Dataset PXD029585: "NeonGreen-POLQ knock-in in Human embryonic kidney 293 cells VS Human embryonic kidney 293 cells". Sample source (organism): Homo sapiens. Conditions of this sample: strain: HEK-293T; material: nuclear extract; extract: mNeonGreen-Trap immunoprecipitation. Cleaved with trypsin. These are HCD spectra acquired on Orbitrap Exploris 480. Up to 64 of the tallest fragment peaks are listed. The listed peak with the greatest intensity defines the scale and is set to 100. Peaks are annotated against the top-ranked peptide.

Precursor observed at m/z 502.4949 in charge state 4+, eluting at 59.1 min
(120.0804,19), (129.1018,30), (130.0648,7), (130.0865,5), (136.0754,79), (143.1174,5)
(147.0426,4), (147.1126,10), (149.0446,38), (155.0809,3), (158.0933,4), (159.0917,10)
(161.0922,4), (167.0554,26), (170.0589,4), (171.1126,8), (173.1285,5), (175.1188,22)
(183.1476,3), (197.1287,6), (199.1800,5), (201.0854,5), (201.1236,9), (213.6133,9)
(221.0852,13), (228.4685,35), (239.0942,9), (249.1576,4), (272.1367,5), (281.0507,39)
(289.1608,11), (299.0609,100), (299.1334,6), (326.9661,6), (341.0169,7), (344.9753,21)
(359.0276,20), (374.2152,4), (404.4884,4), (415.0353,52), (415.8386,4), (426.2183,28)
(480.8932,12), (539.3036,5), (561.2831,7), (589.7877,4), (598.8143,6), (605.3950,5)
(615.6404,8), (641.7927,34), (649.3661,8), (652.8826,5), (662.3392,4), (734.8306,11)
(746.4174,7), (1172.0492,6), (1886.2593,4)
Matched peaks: 175.1188: y1, 289.1608: y2, 426.2183: y3, 213.6133: y3++, 539.3036: y4, 480.8932: y11+++, 641.7927: b10++, 734.8306: b11++, 158.0933: y1-NH3, 272.1367: y2-NH3, 197.1287: a2, 159.0917: imm. W
Call: (-17.03)-QLRWEAERDDWLHNR
Certainty: 0.90
Modified residues: cyclisation to pyroglutamate on the N-terminus; Monoisotopic mass: 2005.9507 Da; Precursor mass error: -0.1 ppm; Matched intensity: 19%; Bonds covered: 6 of 14; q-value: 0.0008; Precursor neutral mass: 2005.950 Da